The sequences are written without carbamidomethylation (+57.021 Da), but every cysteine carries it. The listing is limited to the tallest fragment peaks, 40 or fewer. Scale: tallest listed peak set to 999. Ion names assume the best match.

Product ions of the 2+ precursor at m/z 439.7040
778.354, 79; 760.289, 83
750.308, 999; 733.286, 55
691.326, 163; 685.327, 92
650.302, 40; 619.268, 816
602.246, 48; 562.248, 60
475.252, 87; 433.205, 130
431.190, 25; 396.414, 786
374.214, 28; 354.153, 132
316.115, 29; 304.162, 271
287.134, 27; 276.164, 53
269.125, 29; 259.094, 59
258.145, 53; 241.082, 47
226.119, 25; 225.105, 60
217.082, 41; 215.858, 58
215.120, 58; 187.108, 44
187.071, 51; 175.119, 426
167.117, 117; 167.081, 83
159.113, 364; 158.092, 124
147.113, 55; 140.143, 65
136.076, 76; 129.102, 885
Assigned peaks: y1 at 175.119, y2 at 304.162, y3 at 433.205, y4 at 562.248, y5 at 619.268, y6 at 750.308, y1-NH3 at 158.092, y2-NH3 at 287.134, y5-NH3 at 602.246, y6-NH3 at 733.286, precursor-NH3++ at 431.190, int. GE at 187.071, int. EE-H2O at 241.082, int. EE at 259.094, int. GEE at 316.115
Proposed peptide: KMGEEER
ID confidence: very high
Modified residues: none
Calculated mass: 877.3964 Da
Explained intensity: 47%
Bond coverage: 6 of 6
From protein: Caldesmon 1 (Cald1, E9QA15)
Protein positions: 254-260

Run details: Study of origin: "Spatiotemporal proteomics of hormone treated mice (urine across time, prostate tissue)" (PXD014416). Sample species: Mus musculus. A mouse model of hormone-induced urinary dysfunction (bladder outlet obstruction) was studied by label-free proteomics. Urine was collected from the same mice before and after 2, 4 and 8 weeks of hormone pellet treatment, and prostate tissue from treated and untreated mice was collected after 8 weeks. The sample: material: prostate; treatment: untreated; time: 8 weeks. Proteolytic enzyme: trypsin. Run on Q Exactive, fragmented with HCD.